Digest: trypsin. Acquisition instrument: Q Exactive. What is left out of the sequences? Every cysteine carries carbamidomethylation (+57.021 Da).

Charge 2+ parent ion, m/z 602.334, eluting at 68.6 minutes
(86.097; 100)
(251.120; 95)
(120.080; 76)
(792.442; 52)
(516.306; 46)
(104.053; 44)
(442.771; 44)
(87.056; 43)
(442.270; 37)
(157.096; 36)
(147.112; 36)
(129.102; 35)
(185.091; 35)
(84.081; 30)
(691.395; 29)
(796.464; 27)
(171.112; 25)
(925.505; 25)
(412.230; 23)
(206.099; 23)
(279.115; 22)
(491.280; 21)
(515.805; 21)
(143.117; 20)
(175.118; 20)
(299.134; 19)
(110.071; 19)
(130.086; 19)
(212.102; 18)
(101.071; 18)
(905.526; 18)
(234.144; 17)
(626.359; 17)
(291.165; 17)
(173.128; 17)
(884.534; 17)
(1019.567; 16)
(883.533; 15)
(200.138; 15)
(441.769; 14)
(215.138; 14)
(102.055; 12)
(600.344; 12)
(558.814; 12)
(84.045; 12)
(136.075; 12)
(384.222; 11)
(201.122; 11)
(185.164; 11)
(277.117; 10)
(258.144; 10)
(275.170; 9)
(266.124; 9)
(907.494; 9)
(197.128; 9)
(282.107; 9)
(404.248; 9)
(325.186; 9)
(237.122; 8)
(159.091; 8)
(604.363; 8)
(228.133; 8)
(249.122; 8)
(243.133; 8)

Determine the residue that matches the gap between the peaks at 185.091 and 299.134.
They sit 114.043 apart, and that matches asparagine (N) (residue mass 114.043).

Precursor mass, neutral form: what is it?
With 1.00728 as the proton mass, (m/z − 1.00728) × 2 = 1202.653 Da.

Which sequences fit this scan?
SPNLTSISLGSK, probability 0.99

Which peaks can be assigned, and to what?
84.08 Imm-K-17 | 86.10 Imm-L/I | 87.06 Imm-N | 129.10 y1-18 | 130.09 y1-17 | 147.11 y1 | 157.10 a2 | 185.09 b2 | 234.14 y2 | 258.14 int. SLG | 282.11 b3-17 | 291.17 y3 | 299.13 b3 | 325.19 int. PNL | 404.25 y4 | 491.28 y5 | 558.81 y11^2 | 604.36 y6 | 691.40 y7 | 792.44 y8 | 905.53 y9 | 1019.57 y10
Probably mixed in: MFEGLTLHQK [z=2] - 275.17 y2 | 279.12 b2 | 412.23 y3 | 626.36 y5 | 796.46 y7 | 925.51 y8